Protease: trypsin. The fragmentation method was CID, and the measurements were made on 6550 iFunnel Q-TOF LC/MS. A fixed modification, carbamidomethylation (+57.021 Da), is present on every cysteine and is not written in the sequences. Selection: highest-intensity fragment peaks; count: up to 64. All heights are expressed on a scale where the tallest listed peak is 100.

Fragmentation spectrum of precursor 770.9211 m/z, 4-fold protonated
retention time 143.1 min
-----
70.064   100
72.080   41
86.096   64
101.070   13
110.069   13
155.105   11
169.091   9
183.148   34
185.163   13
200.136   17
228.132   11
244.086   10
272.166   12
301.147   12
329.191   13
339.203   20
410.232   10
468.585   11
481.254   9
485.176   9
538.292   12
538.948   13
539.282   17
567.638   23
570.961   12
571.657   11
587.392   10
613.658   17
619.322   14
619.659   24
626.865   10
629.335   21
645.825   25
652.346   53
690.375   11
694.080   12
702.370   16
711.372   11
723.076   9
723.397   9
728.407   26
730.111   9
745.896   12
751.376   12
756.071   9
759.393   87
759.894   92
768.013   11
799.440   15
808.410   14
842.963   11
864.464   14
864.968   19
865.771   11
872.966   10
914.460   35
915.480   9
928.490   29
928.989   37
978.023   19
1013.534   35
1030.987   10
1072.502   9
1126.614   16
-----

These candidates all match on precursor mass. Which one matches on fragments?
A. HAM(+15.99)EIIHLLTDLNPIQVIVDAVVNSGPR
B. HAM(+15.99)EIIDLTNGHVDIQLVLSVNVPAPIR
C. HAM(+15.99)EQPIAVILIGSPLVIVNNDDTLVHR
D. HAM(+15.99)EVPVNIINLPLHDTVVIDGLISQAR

It is A, HAM(+15.99)EIIHLLTDLNPIQVIVDAVVNSGPR. Series b and y, matched ions: 20 for A, 1 for B, 1 for C and 1 for D.

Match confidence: confident, 98%
Marked peaks: 329.19 y3, 629.34 y6, 728.41 y7, 799.44 y8, 914.46 y9, 1013.53 y10, 1126.61 y11, 485.18 b4, 481.25 b8²⁺, 645.83 b11²⁺, 702.37 b12²⁺, 468.59 b12³⁺, 759.39 b13²⁺, 538.95 b14³⁺, 864.46 b15²⁺, 928.49 b16²⁺, 619.32 b16³⁺, 978.02 b17²⁺, 652.35 b17³⁺, 723.08 b19³⁺, 711.37 y7-NH3, 228.13 internal-LN, 301.15 internal-VNS, 339.20 internal-PIQ, 70.06 imm. P, 72.08 imm. V, 86.10 imm. L/I, 101.07 imm. Q, 110.07 imm. H, 539.28 b14³⁺ isotope, 619.66 b16³⁺ isotope, 759.89 b13²⁺ isotope, 864.97 b15²⁺ isotope, 928.99 b16²⁺ isotope